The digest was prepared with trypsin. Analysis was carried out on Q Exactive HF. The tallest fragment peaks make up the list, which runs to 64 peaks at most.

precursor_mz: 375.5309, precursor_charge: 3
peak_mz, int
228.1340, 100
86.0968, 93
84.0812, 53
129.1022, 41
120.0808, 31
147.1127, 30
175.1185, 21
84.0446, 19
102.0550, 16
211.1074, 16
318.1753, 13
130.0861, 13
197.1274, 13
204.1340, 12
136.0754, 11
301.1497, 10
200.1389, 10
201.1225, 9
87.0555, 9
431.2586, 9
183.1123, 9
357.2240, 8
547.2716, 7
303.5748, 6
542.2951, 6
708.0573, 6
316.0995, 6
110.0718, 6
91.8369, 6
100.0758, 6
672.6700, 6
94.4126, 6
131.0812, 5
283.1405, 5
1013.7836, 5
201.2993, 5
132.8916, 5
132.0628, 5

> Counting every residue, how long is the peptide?
The peptide is 10 residues long.

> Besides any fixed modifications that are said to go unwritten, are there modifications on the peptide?
No.

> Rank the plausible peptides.
KFMGTELNGK (99%)

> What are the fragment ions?
  84.0446 Imm-E-H2O
  84.0812 Imm-K-NH3
  86.0968 Imm-L/I
  87.0555 Imm-N
  102.0550 Imm-E
  120.0808 Imm-F
  129.1022 y1-H2O
  130.0861 y1-NH3
  147.1127 y1
  204.1340 y2
  283.1405 b5 2+
  301.1497 y3-NH3
  318.1753 y3
  431.2586 y4
  542.2951 y5-H2O
  547.2716 b5-H2O

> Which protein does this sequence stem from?
D-3-phosphoglycerate dehydrogenase (PHGDH, Q5EAD2), residues 137 to 146.

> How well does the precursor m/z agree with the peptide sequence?
Theoretical m/z = 375.5305, thus error = +1.1 ppm.

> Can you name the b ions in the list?
b5.

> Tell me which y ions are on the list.
y1, y2, y3 and y4.